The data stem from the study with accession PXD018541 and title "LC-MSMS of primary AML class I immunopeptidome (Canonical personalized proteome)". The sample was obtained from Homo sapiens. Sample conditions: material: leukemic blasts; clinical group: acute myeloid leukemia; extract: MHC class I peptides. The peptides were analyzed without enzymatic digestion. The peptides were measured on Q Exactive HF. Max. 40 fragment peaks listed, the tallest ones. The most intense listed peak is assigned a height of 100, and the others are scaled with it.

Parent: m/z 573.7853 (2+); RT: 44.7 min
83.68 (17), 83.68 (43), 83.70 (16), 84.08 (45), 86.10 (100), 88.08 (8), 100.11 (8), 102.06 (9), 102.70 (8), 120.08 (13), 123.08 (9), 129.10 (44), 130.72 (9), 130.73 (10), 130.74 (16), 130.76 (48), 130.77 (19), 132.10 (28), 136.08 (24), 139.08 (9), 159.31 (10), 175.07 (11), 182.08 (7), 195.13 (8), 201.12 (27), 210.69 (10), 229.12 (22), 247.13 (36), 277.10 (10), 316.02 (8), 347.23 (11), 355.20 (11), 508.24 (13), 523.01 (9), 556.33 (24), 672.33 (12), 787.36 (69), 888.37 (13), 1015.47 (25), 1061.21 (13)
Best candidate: KEREEDIDL (confidence 98%)
Mods: none
Formula: C47H79N13O20
Share of listed intensity explained: 43%
Backbone bonds with an ion: 4 of 8
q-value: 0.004
Taxon: Homo sapiens
Measured neutral mass: 1145.556 Da
Ion assignments: 84.08 imm K-NH3 | 86.10 imm L/I | 102.06 imm E | 132.10 y1 | 229.12 y2-H2O | 247.13 y2 | 508.24 b8++ | 672.33 b5 | 787.36 b6 | 1015.47 b8